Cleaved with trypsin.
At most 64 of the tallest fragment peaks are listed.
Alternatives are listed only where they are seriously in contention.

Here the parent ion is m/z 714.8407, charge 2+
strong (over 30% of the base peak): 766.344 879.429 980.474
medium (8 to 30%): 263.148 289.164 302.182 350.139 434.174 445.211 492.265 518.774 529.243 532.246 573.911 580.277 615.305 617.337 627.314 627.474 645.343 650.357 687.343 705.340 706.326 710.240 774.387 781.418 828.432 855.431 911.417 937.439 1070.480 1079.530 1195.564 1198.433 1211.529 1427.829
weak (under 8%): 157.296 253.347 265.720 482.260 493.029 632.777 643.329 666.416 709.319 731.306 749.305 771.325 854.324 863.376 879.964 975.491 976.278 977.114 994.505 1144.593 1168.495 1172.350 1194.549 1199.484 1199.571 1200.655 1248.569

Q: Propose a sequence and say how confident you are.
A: SFDVTLGESTNMK, 99%

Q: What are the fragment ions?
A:
mz,ion
766.344,y7
980.474,y9
879.429,y8
1079.530,y10
350.139,b3
580.277,y5
434.174,int. STNM
706.326,precursor-NH3(2+)
532.246,b5-H2O
749.305,y7-NH3
709.319,y6
1194.549,y11

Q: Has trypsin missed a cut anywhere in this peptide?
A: Count: 0.